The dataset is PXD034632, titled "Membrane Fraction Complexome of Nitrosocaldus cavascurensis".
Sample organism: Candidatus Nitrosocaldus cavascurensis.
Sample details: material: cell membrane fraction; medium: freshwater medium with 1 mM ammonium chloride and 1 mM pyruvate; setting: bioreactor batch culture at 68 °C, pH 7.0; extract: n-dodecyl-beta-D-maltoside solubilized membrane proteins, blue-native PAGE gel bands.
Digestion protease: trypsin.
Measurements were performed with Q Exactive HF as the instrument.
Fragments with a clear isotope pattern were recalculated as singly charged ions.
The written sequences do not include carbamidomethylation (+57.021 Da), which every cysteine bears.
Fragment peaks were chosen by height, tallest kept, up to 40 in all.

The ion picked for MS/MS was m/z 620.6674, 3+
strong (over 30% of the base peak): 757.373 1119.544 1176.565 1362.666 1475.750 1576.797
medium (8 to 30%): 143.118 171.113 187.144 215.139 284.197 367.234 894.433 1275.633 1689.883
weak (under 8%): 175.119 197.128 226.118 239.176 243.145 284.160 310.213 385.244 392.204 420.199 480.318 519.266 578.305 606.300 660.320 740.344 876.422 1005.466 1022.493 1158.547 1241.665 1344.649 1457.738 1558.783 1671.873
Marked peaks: y7 at 757.373 | y11 at 1176.565 | y13 at 1362.666 | y15 at 1576.797 | y14 at 1475.750 | y10 at 1119.544 | y8 at 894.433 | y12 at 1275.633 | a2 at 143.118 | b2 at 171.113 | y16 at 1689.883 | int. LT at 215.139 | b4-H2O at 367.234 | int. LT-CO at 187.144 | b3 at 284.197 | int. GPQH at 420.199 | b4 at 385.244 | y6 at 660.320 | y13-H2O at 1344.649 | y15-H2O at 1558.783 | y1 at 175.119 | int. LT-H2O at 197.128 | y8-H2O at 876.422 | b5-H2O at 480.318 | y16-H2O at 1671.873 | y9-NH3 at 1005.466 | y11-H2O at 1158.547 | y9 at 1022.493 | int. PQ at 226.118 | y7-NH3 at 740.344 | y14-H2O at 1457.738
Plausible peptides: {"GILTLSVGPQHPGSGHFR": "confident, 99%"}
Precursor mass error: +0.1 ppm
Explained intensity: 94%
Bonds covered: 12 of 17
Precursor neutral mass: 1858.980 Da
Residues whose order the peaks leave open: G1-I2, G13-F17